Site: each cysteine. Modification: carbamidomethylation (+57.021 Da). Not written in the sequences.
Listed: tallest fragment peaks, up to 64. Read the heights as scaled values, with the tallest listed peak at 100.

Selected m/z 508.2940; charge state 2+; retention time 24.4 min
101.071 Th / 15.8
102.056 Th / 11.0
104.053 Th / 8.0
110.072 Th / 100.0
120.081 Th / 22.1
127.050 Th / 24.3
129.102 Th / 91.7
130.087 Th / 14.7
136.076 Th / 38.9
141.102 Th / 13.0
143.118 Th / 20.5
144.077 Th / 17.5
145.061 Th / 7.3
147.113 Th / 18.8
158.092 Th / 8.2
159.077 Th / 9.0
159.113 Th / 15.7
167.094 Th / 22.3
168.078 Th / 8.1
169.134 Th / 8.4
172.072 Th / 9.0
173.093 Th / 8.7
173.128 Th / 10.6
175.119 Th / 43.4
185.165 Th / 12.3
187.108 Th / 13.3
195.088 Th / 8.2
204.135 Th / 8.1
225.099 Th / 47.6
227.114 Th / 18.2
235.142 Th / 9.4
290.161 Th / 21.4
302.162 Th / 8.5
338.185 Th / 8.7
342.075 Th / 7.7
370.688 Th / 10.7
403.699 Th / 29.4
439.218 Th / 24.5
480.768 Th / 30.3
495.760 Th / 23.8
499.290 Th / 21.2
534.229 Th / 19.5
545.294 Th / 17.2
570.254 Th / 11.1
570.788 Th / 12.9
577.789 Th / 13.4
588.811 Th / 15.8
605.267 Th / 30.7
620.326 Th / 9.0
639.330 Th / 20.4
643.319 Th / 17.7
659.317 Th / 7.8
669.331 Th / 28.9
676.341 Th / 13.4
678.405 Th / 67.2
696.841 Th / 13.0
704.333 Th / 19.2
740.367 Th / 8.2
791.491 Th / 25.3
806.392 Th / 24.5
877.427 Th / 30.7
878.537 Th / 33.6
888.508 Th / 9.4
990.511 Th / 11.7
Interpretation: HSLPLVGHR [very likely]
Modifications: none
Elemental formula: C45H74N16O11
Error: +1.1 ppm
Protein match: Protein disulfide-isomerase (PDIA4, F6WGL8)
Taxon: Equus caballus
Neutral mass: 1014.573 Da
Annotated peaks:
110.072 → imm(H)
158.092 → y1-NH3+
175.119 → y1+
225.099 → b2+
338.185 → b3+
499.290 → precursor-H2O++
678.405 → y6+
791.491 → y7+

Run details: Organism(s): Equus caballus. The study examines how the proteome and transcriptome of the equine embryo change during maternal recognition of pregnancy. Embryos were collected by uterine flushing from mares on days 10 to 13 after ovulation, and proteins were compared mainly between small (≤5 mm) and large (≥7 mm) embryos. Embryo samples concentrated on 10K Amicon filters, short SDS-PAGE, in-gel reduction, alkylation, LysC and trypsin digestion; nano-LC on a 50 cm C18 EasySpray column coupled to a Q Exactive HF-X, data-dependent acquisition, MaxQuant analysis. Sample details: material: embryo (conceptus). Digestion: trypsin. Precursors were fragmented using HCD.